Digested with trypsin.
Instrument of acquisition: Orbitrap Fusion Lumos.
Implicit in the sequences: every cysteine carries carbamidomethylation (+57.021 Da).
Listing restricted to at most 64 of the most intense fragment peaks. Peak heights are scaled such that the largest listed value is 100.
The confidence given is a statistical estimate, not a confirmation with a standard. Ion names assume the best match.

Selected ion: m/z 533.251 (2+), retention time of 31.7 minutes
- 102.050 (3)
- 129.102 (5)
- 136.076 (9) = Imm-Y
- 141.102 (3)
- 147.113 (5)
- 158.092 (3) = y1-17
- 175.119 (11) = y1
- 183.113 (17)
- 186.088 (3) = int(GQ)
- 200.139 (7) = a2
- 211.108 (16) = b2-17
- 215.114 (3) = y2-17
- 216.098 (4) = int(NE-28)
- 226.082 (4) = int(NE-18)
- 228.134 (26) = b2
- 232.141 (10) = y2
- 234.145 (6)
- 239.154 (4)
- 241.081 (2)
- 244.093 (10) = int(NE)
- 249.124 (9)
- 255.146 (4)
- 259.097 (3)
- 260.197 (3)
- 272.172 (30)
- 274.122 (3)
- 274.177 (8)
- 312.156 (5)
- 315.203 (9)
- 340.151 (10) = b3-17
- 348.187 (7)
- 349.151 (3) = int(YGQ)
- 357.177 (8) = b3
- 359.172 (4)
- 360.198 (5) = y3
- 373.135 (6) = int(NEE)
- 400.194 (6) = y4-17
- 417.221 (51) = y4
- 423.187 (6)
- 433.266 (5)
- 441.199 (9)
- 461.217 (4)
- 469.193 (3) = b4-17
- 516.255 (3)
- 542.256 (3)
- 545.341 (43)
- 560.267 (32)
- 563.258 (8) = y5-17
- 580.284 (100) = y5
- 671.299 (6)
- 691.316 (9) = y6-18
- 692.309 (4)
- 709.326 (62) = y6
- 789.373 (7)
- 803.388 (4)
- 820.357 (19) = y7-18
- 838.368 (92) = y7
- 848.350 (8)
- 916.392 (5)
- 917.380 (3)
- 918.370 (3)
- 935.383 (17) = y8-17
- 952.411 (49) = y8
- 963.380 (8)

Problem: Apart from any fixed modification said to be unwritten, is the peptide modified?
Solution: No, there is none to report.

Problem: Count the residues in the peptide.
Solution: Its length is 9 residues.

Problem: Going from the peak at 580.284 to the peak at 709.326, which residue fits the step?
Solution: The distance between the peaks is 129.042, which fits the residue mass of glutamate (E), 129.043.

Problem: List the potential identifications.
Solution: LNEEYGQGR
Reliability: confident
Other possibilities: none

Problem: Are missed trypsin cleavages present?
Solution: No missed cleavages.

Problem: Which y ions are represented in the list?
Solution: y1, y2, y3, y4, y5, y6, y7 and y8.

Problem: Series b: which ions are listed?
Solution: b2 and b3.

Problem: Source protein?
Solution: 15-hydroxyprostaglandin dehydrogenase (g.22184, A0A1B6EI92, Cuerna arida), residues 30 to 38 (other genes whose proteins hold it: 1).